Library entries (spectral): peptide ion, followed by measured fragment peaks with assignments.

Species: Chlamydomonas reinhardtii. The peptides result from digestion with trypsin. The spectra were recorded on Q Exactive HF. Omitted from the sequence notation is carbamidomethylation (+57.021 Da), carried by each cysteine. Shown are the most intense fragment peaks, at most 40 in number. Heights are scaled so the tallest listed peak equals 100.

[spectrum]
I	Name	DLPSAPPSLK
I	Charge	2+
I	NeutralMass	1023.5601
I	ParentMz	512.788
Peak	mz	rel. int.	assignment
1	120.08	4
2	123.08	3
3	129.10	5	y1-18
4	130.09	3	y1-17
5	136.08	4
6	147.11	5	y1
7	157.10	4	internal PS-28
8	158.09	2
9	167.08	3	internal PS-18
10	175.12	8
11	178.05	8
12	185.09	3	internal PS
13	201.12	19	a2
14	210.03	23
15	238.12	4	internal PSA-18
16	239.09	2
17	256.13	3	internal PSA
18	282.14	2	internal PPS
19	295.15	6
20	395.23	3	internal PPSL
21	398.73	25	y8^2
22	413.24	7
23	415.25	2
24	444.28	12	y4
25	455.23	2
26	476.27	2
27	494.29	10
28	519.26	3
29	523.32	7	y5-18
30	527.25	2
31	529.85	2
32	541.33	100	y5
33	548.84	5
34	612.37	32	y6
35	632.34	3
36	642.37	3
37	681.39	3	y7-18
38	699.40	81	y7
39	709.39	7
40	796.45	30	y8
Estimated probability: 0.99

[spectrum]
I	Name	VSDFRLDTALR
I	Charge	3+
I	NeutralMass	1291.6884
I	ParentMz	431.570
Peak	mz	rel. int.	assignment
1	120.08	3	Imm-F
2	128.11	7
3	136.08	3
4	147.11	2
5	169.09	9
6	175.12	6	y1
7	178.05	3
8	179.11	2
9	208.95	7
10	210.03	8
11	210.95	6
12	216.12	35
13	246.18	3
14	271.18	2	y2-17
15	287.15	3
16	291.17	4
17	299.17	6
18	320.92	2
19	344.98	8
20	349.15	8
21	360.03	13
22	361.03	14
23	373.21	3
24	395.22	3
25	414.25	10
26	460.29	16	y4
27	496.29	100	y8^2
28	504.25	4
29	532.29	6	internal DFRL
30	544.35	9
31	553.80	13	y9^2
32	575.31	8	y5
33	597.32	49	y10^2
34	632.37	2
35	688.40	19	y6
36	704.37	7
37	707.41	14
38	734.35	5
39	817.46	7
40	906.43	9
Estimated probability: 0.99

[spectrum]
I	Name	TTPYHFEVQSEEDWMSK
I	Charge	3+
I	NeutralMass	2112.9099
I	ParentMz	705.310
Peak	mz	rel. int.	assignment
1	110.07	11	Imm-H
2	120.08	6	Imm-F
3	129.10	11	y1-18
4	130.09	31	y1-17
5	136.08	9	Imm-Y
6	147.11	8	y1
7	157.10	9
8	159.09	12	Imm-W
9	175.11	28	a2
10	178.05	15
11	203.10	23	b2
12	209.77	5
13	210.03	71
14	217.08	6	internal SE
15	234.15	27	y2
16	301.12	6
17	342.08	29
18	351.18	8
19	365.18	28	y3
20	381.19	6
21	398.18	31	internal PYH
22	412.22	7
23	414.18	10	internal HFE
24	461.15	15	internal SEED
25	513.24	14
26	545.25	12	internal PYHF
27	551.27	27	y4
28	599.91	14
29	646.29	20
30	666.29	23	y5
31	670.32	37
32	674.29	88	internal PYHFE
33	687.36	21
34	773.36	93	internal PYHFEV
35	783.41	52
36	795.33	38	y6
37	901.41	30
38	924.38	30	y7
39	1011.41	100	y8
40	1122.44	39	y9-17
Estimated probability: 0.99